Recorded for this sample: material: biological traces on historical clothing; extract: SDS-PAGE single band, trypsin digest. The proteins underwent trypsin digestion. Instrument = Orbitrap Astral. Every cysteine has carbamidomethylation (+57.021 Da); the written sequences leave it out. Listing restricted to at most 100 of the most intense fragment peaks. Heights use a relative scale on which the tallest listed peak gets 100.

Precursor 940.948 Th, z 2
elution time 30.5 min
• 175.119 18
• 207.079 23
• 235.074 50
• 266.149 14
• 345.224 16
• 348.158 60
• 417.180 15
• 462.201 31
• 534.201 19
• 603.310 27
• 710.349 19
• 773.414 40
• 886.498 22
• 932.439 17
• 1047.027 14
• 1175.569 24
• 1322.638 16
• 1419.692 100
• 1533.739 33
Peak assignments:
m/z 175.119: y1
m/z 207.079: a2
m/z 235.074: b2
m/z 345.224: y3
m/z 348.158: b3
m/z 462.201: b4
m/z 534.201: int PFCE
m/z 603.310: y5
m/z 710.349: y12++
m/z 773.414: y7
m/z 886.498: y8
m/z 932.439: p-NH3++
m/z 1175.569: y10
m/z 1322.638: y11
m/z 1419.692: y12
m/z 1533.739: y13
Best match: M[+15.9949]SINPFCEIAVEEAVR
Conf.: secure
PTMs: oxidation on M1 | Calculated mass: 1879.8808 Da | Measured neutral mass: 1879.881 Da